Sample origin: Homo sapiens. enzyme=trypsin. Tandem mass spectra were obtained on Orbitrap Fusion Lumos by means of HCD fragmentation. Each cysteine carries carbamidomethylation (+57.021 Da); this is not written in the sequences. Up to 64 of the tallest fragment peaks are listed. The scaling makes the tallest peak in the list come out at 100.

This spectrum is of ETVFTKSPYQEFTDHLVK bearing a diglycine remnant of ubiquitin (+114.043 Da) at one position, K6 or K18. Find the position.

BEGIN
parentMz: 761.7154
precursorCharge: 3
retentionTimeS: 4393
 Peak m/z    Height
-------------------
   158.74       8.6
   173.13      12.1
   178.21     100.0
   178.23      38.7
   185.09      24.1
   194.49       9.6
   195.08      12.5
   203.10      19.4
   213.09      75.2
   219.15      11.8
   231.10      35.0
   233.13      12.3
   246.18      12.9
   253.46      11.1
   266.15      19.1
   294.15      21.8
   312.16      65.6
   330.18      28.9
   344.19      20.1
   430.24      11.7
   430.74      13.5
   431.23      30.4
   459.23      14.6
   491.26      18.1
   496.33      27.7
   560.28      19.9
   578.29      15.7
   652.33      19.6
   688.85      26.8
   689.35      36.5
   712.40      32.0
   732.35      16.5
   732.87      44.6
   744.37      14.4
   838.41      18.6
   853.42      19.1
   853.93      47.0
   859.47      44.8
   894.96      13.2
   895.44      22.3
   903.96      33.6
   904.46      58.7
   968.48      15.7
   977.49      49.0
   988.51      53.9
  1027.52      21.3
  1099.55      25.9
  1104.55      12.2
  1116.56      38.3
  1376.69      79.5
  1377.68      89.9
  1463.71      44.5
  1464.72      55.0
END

Ion(s) y7 at 859.47, y8 at 988.51 and y11 at 1376.69: match for K6, no match for K18. The modification resides on K6; written in full, ETVFTK[+114.0429]SPYQEFTDHLVK.

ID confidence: 99%
Fragment ions: internal SP (185.09) | a2 (203.10) | b2-H2O (213.09) | b2 (231.10) | y2 (246.18) | b3-H2O (312.16) | internal K[+114.0429]S (330.18) | internal TK[+114.0429] (344.19) | y7^2+ (430.24) | internal TK[+114.0429]S (431.23) | b4-H2O (459.23) | internal FTK[+114.0429] (491.26) | y4 (496.33) | b5-H2O (560.28) | b5 (578.29) | y11^2+ (688.85) | y11^2+ isotope (689.35) | y6 (712.40) | y12^2+ (732.35) | y13^2+ (853.42) | y7 (859.47) | y14-H2O^2+ (894.96) | y14-NH3^2+ (895.44) | y14^2+ (903.96) | y14^2+ isotope (904.46) | y15-H2O^2+ (968.48) | y15^2+ (977.49) | y8 (988.51) | y9-NH3 (1099.55) | y9 (1116.56) | y11 (1376.69) | y11 isotope (1377.68) | y12 (1463.71) | y12 isotope (1464.72)